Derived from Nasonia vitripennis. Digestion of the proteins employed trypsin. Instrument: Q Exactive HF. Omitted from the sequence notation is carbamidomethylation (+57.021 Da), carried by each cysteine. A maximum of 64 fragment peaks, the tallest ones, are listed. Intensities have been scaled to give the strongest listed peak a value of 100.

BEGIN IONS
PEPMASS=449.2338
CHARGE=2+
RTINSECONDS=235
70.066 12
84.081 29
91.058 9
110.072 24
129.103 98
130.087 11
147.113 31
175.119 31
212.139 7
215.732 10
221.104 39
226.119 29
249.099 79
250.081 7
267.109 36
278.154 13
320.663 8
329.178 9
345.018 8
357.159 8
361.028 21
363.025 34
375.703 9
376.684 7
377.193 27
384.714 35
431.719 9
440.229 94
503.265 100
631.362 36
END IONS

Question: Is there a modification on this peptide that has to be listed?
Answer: Nope.

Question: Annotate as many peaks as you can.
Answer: [(147.11, "y1"), (278.15, "y2"), (503.27, "y4"), (631.36, "y5"), (384.71, "y6^2"), (267.11, "b2"), (129.10, "y1-H2O"), (130.09, "y1-NH3"), (249.10, "b2-H2O"), (377.19, "b3-H2O"), (440.23, "precursor-H2O^2"), (226.12, "int PQ"), (357.16, "int PQM"), (70.07, "imm(P)"), (84.08, "imm(K-NH3)"), (110.07, "imm(H)")]

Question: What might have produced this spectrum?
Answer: EHKPQMK [99%]

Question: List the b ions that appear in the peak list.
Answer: b2.

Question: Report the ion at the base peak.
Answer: At m/z 503.265 the ion is y4, which denotes the last 4 residues (PQMK), charge 1+.